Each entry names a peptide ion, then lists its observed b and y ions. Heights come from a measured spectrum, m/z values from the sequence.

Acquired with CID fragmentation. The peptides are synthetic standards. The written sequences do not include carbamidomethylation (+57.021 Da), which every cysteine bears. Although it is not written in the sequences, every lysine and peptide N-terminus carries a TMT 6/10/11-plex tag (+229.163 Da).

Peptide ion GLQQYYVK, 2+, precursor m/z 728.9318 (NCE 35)
• (287.1917,30) <b1>
• (376.2757,100) <y1>
• (400.2757,46) <b2>
• (401.2390,8) <y4^2>
• (475.3441,63) <y2>
• (528.3343,67) <b3>
• (529.2976,18) <y6^2>
• (585.8397,1) <y7^2>
• (638.4075,87) <y3>
• (656.3929,80) <b4>
• (801.4708,78) <y4>
• (819.4562,67) <b5>
• (929.5294,51) <y5>
• (982.5195,78) <b6>
• (1057.5880,47) <y6>
• (1081.5880,77) <b7>
• (1170.6720,13) <y7>

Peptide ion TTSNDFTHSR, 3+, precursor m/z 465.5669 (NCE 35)
• (175.1190,5) <y1>
• (200.1086,11) <y3^2>
• (250.6324,16) <y4^2>
• (262.1510,24) <y2>
• (324.1666,19) <y5^2>
• (331.2179,3) <b1>
• (381.6801,23) <y6^2>
• (399.2099,69) <y3>
• (432.2656,10) <b2>
• (438.7016,10) <y7^2>
• (482.2176,6) <y8^2>
• (500.2576,100) <y4>
• (519.2976,13) <b3>
• (567.2749,4) <b8^2>
• (610.7909,7) <b9^2>
• (633.3405,4) <b4>
• (647.3260,19) <y5>
• (748.3675,59) <b5>
• (762.3529,2) <y6>
• (895.4359,9) <b6>
• (996.4836,4) <b7>

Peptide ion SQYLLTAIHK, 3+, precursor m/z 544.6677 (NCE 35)
• (257.1710,43) <y2^2>
• (313.7130,12) <y3^2>
• (349.2315,10) <y4^2>
• (376.2757,54) <y1>
• (399.7554,10) <y5^2>
• (445.2608,5) <b2>
• (456.2974,6) <y6^2>
• (512.8395,8) <y7^2>
• (513.3347,100) <y2>
• (608.3242,12) <b3>
• (626.4187,24) <y3>
• (628.8636,21) <b9^2>
• (697.4558,11) <y4>
• (721.4082,23) <b4>
• (798.5035,6) <y5>
• (834.4922,13) <b5>
• (911.5876,2) <y6>
• (935.5400,5) <b6>
• (1006.5771,17) <b7>
• (1119.6611,14) <b8>

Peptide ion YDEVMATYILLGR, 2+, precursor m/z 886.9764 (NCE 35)
• (345.2245,5) <y3>
• (393.2336,20) <b1>
• (458.3085,10) <y4>
• (508.2605,100) <b2>
• (571.3926,7) <y5>
• (637.3031,65) <b3>
• (734.4559,18) <y6>
• (736.3715,47) <b4>
• (835.5036,20) <y7>
• (867.4120,37) <b5>
• (906.5407,31) <y8>
• (938.4491,28) <b6>
• (1037.5812,54) <y9>
• (1039.4967,24) <b7>
• (1136.6497,55) <y10>
• (1202.5601,24) <b8>
• (1265.6923,95) <y11>
• (1315.6442,27) <b9>
• (1380.7191,42) <y12>
• (1428.7283,15) <b10>
• (1541.8123,5) <b11>
• (1598.8337,9) <b12>

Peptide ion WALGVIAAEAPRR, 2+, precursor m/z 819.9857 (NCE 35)
• (331.2201,8) <y2>
• (385.7170,2) <y7^2>
• (416.2495,35) <b1>
• (428.2728,6) <y3>
• (442.2591,2) <y8^2>
• (487.2866,47) <b2>
• (491.7932,9) <y9^2>
• (499.3099,41) <y4>
• (520.3040,3) <y10^2>
• (576.8460,7) <y11^2>
• (600.3707,40) <b3>
• (612.3646,9) <y12^2>
• (628.3525,6) <y5>
• (657.3922,37) <b4>
• (699.3896,11) <y6>
• (732.9299,51) <b12^2>
• (756.4606,63) <b5>
• (770.4268,26) <y7>
• (869.5446,34) <b6>
• (883.5108,30) <y8>
• (940.5817,29) <b7>
• (982.5792,9) <y9>
• (1011.6189,26) <b8>
• (1039.6007,26) <y10>
• (1140.6615,85) <b9>
• (1152.6848,15) <y11>
• (1211.6986,30) <b10>
• (1223.7219,13) <y12>
• (1308.7513,6) <b11>
• (1464.8524,100) <b12>